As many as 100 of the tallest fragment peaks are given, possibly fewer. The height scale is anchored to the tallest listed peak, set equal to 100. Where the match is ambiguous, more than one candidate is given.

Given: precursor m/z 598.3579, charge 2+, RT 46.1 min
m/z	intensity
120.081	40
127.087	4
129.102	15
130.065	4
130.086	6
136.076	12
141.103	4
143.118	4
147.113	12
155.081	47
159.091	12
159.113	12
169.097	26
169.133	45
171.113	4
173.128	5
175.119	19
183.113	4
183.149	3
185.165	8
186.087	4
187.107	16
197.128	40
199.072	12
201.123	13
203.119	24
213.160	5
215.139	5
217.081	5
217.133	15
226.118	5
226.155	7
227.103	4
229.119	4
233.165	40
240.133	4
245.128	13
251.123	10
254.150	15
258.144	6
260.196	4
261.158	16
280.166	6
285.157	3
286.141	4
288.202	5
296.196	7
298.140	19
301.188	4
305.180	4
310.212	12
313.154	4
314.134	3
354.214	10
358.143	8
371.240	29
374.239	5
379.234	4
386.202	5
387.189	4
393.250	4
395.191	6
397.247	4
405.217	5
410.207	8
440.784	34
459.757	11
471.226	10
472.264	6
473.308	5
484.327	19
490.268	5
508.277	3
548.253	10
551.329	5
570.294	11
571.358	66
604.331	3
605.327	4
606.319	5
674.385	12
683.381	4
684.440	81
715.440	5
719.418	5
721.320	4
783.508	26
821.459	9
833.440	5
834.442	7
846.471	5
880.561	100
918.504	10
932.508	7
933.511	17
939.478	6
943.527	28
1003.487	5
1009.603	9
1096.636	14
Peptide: VSEPVLSLPVR [secure, 99%]
Intensity explained: 40%
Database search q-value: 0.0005
From protein: RNA demethylase ALKBH5 (ALKBH5, Q6P6C2)
Residues: 239-249
Protein's organism: Homo sapiens
Observed mass: 1194.701 Da
Stretches of unproven order: P9-V10
Annotation: 175.119 is y1 | 371.240 is y3 | 484.327 is y4 | 571.358 is y5 | 684.440 is y6 | 783.508 is y7 | 880.561 is y8 | 440.784 is y8++ | 1009.603 is y9 | 1096.636 is y10 | 187.107 is b2 | 354.214 is y3-NH3 | 169.097 is b2-H2O | 298.140 is b3-H2O | 395.191 is b4-H2O | 159.113 is a2 | 310.212 is internal PVL | 314.134 is internal SEP | 397.247 is internal PVLS

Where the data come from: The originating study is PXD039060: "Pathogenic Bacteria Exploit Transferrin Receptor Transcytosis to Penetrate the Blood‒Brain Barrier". Species of origin: Homo sapiens. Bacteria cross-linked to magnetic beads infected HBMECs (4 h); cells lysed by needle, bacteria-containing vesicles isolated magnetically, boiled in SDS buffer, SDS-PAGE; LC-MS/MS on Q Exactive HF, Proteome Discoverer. Sample details: strain: HBMEC (human brain microvascular endothelial cells). Cleaved with trypsin. Mass spectrometer Q Exactive HF, fragmentation HCD.